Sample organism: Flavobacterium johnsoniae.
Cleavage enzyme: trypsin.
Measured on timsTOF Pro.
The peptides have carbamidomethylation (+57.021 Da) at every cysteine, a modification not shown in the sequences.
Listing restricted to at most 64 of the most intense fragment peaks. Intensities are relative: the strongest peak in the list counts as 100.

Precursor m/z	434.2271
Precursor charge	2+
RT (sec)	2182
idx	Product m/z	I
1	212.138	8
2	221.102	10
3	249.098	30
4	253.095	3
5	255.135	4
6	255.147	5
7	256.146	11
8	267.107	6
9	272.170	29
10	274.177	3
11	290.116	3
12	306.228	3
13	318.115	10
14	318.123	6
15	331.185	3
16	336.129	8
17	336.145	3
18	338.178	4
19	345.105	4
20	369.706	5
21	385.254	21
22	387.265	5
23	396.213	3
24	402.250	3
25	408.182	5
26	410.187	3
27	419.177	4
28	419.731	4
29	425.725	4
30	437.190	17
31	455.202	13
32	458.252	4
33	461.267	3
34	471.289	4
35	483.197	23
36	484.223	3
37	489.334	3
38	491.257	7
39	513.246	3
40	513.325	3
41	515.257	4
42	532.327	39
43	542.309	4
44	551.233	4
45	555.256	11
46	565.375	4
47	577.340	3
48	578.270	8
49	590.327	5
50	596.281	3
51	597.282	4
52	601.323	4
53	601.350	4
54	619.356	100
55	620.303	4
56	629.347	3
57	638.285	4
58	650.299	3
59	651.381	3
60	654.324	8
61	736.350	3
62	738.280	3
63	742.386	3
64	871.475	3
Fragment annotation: {"y2 +PR": 272.170, "y3 +L": 385.254, "y4 +F": 532.327, "y5 +S": 619.356, "b2 +(pyro)-QH": 249.098, "b3 +S": 336.129, "b4 +F": 483.197, "b5 +L": 596.281, "y2-NH3": 255.147, "y5-H2O": 601.350, "y6-H2O²⁺": 369.706, "b3-H2O": 318.123, "b5-H2O": 578.270, "a2": 221.102, "a4": 455.202}
Sequence: (pyro)-QHSFLPR (prob. 99%)
Mods: cyclisation to pyroglutamate on the N-terminus | Molecular formula: C40H58N12O10 | Monoisotopic mass: 866.4399 Da | Mass error: -0.3 ppm | Observed mass: 866.440 Da | Residues whose order the peaks leave open: Q1-H2, P6-R7